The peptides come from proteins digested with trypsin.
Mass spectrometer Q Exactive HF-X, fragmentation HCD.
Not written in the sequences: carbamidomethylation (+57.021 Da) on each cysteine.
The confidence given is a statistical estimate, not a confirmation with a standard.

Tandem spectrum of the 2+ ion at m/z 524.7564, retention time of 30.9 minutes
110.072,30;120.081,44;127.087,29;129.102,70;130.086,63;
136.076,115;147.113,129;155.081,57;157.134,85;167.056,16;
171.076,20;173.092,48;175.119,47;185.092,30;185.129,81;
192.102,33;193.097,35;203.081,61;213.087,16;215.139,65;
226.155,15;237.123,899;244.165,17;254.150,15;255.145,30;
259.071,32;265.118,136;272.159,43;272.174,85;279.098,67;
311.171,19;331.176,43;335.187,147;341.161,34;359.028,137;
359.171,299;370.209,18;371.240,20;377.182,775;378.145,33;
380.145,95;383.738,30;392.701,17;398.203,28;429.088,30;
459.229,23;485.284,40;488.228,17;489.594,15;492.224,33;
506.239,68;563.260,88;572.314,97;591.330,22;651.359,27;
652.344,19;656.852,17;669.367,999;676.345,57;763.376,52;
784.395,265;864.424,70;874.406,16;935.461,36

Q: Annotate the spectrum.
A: {"175.119": "y1 +R", "272.174": "y2 +P", "371.240": "y3 +V", "485.284": "y4 +N", "572.314": "y5 +S", "669.367": "y6 +P", "335.187": "y6++", "784.395": "y7 +D", "392.701": "y7++", "265.118": "b2 +TY", "380.145": "b3 +D", "255.145": "y2-NH3", "651.359": "y6-H2O", "652.344": "y6-NH3", "237.123": "a2", "185.092": "int. PS", "213.087": "int. DP", "279.098": "int. YD", "311.171": "int. NVP", "398.203": "int. PSNV", "136.076": "immonium Y"}

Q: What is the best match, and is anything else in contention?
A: TYDPSNVPR
ID confidence: 99%